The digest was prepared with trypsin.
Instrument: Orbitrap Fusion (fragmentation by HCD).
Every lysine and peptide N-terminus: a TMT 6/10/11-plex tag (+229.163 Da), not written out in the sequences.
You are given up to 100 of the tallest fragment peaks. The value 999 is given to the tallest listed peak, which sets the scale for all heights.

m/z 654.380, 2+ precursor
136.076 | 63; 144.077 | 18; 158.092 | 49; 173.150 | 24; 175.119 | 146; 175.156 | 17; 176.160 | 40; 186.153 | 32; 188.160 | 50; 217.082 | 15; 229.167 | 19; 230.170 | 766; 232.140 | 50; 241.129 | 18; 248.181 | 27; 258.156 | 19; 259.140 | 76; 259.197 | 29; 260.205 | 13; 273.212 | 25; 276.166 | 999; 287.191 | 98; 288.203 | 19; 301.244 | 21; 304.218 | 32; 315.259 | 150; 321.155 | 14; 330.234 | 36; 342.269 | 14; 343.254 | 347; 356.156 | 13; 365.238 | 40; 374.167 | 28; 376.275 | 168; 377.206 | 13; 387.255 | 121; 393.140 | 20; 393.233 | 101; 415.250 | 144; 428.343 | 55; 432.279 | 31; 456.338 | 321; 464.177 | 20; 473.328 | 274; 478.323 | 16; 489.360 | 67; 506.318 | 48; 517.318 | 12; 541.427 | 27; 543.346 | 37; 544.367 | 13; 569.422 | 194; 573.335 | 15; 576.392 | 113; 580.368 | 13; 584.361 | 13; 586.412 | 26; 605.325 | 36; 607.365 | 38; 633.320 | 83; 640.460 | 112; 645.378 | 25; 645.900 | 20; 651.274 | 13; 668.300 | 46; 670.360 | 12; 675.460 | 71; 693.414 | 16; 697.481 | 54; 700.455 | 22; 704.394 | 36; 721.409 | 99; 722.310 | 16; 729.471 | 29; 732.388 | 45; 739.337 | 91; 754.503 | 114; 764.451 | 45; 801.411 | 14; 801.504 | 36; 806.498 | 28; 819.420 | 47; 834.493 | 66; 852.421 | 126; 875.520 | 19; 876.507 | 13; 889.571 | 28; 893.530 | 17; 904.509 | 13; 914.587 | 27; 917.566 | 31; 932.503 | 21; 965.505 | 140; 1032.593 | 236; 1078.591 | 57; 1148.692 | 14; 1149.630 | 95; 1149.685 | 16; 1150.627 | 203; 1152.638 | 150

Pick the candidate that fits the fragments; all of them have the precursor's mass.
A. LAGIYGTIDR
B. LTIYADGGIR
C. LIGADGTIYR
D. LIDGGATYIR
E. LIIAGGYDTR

Select E (LIIAGGYDTR). Ion matches (b and y): 3 for A, 5 for B, 5 for C, 6 for D and 14 for E.

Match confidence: secure, 99%
Interpreted peaks: 136.076 [imm. Y], 158.092 [y1-NH3], 175.119 [y1], 217.082 [int. DT], 230.170 [whole tag], 258.156 [y2-H2O], 259.140 [y2-NH3], 276.166 [y2], 315.259 [a1], 343.254 [b1], 374.167 [y3-NH3], 393.140 [int. GGYD], 428.343 [a2], 456.338 [b2], 541.427 [a3], 569.422 [b3], 640.460 [b4], 645.378 [precursor-H2O++], 651.274 [y6-NH3], 668.300 [y6], 697.481 [b5], 722.310 [y7-NH3], 739.337 [y7], 754.503 [b6], 852.421 [y8], 889.571 [a7], 917.566 [b7], 965.505 [y9], 1032.593 [b8]